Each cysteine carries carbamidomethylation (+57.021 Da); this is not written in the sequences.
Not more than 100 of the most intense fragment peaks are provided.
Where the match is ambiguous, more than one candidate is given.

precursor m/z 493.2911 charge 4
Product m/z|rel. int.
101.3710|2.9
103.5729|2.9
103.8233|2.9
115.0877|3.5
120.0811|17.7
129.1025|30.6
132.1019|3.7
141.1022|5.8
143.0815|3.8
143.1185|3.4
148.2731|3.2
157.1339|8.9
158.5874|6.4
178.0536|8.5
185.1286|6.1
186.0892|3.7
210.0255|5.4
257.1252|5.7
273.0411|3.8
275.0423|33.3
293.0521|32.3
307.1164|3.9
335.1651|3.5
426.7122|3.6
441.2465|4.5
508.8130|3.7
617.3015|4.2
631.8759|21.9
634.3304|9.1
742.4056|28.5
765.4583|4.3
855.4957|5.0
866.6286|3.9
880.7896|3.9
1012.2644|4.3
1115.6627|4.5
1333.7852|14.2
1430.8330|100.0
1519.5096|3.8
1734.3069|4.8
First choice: IAAANVPAFVSGKALKDAVK
Confidence: high
Other possibilities: n/a
Modified residues: none
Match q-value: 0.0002
Order not fixed by the main ion series: I1-A2, A3-N5, S11-K20
Labelled peaks:
115.09 internal-AA-28
120.08 immonium F
129.10 y1-18
143.08 internal-AA
157.13 a2
185.13 b2
186.09 internal-AN
257.13 internal-AAN
441.25 b5
508.81 y10^2
631.88 y12^2
765.46 y15^2
1115.66 y11
1333.79 y13
1430.83 y14

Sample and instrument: Source species: Escherichia coli. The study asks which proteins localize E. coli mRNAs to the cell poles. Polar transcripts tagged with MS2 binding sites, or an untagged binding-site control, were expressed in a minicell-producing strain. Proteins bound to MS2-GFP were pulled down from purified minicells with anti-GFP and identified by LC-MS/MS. Sample conditions: strain: chi1488 (minicell-producing); material: minicells (cell poles); extract: anti-GFP pull-down of MS2-GFP-bound RNA, on-bead tryptic digest. The proteins had been digested by trypsin. Instrument of acquisition: Q Exactive Plus. Multiply charged fragments may be listed at their singly charged m/z, since the data were charge-deconvoluted.